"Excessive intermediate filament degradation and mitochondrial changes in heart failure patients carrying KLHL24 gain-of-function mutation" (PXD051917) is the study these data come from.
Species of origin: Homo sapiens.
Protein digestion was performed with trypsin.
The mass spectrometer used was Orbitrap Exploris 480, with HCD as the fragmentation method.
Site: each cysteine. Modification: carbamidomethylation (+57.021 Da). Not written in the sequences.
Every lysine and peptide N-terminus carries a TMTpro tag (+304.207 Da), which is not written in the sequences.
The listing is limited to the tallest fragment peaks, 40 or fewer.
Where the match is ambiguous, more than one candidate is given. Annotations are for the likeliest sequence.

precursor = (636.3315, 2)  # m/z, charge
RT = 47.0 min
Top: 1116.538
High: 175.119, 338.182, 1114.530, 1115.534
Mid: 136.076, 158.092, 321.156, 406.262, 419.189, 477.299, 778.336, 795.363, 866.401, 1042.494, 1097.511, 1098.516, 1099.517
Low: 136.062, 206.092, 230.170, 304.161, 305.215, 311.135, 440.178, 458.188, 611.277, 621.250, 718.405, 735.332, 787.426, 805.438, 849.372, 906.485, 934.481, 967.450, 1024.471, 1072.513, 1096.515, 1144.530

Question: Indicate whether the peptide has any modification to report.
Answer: None.

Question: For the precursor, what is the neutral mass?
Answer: Using (m/z − 1.00728) × 2, the mass is 1270.648 Da.

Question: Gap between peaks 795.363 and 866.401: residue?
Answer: Gap of 71.038 observed, consistent with residue mass 71.037 for alanine (A).

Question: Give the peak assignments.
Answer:
y1 +R	175.12
y2 +Y	338.18
y5 +GSE	611.28
y7 +PS	795.36
y8 +A	866.40
b1 +T	406.26
b2 +A	477.30
b5 +PSG	718.41
b6 +S	805.44
b7 +E	934.48
y1-NH3	158.09
y2-NH3	321.16
y7-NH3	778.34
y8-NH3	849.37
b6-H2O	787.43
a7	906.49
int PSGSE	458.19
int PSGSEY	621.25
immonium Y	136.08
cleaved tag	305.22

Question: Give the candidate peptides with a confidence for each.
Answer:
1. TAPSGSEYR, probability 99%

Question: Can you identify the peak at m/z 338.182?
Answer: What appears at m/z 338.182 is y2, namely the last 2 residues (YR), charge 1+.

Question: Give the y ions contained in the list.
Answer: y1, y2, y5, y7 and y8.

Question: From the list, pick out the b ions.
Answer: b1, b2, b5, b6 and b7.

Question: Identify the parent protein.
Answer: Pleiotropic regulator 1 (PLRG1, O43660), residues 141 to 149.